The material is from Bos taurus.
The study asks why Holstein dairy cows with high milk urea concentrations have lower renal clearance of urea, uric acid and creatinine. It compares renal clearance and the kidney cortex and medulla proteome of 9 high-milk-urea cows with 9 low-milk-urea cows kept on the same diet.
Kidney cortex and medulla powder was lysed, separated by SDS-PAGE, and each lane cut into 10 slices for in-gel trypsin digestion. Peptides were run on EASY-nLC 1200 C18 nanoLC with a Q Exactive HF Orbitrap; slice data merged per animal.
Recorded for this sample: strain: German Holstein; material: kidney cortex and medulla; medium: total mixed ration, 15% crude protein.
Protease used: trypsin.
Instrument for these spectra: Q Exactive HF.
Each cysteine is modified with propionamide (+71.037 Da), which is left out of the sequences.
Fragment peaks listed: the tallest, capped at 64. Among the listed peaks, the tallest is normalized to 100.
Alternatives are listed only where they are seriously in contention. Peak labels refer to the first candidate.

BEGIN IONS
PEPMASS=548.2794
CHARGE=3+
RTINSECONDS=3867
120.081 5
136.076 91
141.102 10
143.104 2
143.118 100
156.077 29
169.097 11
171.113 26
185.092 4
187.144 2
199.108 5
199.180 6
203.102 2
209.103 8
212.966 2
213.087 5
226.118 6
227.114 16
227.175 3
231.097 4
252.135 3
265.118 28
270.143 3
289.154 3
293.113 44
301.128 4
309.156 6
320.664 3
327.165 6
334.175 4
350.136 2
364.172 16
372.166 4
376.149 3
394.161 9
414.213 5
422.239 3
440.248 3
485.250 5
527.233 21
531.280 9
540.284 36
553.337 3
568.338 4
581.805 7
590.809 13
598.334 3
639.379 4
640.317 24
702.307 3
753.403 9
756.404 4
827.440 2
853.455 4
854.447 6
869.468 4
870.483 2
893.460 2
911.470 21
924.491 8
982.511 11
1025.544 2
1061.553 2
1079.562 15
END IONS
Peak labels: 136.076 = imm Y, 141.102 = internal PA-CO, 143.118 = a2, 156.077 = y1, 169.097 = internal PA, 171.113 = b2, 199.108 = internal TP, 199.180 = internal IL-CO, 203.102 = internal ET-CO, 209.103 = y2-H2O, 213.087 = internal ET-H2O, 226.118 = internal PAG, 227.114 = y2, 227.175 = internal IL, 231.097 = internal ET, 252.135 = internal TPA-H2O, 265.118 = internal YE-CO, 270.143 = internal TPA, 293.113 = internal YE, 301.128 = internal YH, 320.664 = y5²⁺, 327.165 = internal TPAG, 334.175 = b3, 364.172 = y3, 372.166 = internal YHA, 376.149 = internal YET-H2O, 394.161 = internal YET, 414.213 = internal LYH, 440.248 = internal PAGTI, 485.250 = internal LYHA, 527.233 = y4, 531.280 = y10-H2O²⁺, 540.284 = y10²⁺, 553.337 = internal PAGTIL, 581.805 = y11-H2O²⁺, 590.809 = y11²⁺, 640.317 = y5, 753.403 = y6, 854.447 = y7, 893.460 = y8-H2O, 911.470 = y8, 982.511 = y9, 1061.553 = y10-H2O, 1079.562 = y10
Top hit: GIYETPAGTILYHAH (0.99)
Theoretical neutral mass: 1641.8151 Da
Precursor error: +0.8 ppm
Intensity explained: 90%
Protein: Argininosuccinate synthase (ASS1, P14568)
Precursor neutral mass: 1641.816 Da
Specificity: one end was not made by the enzyme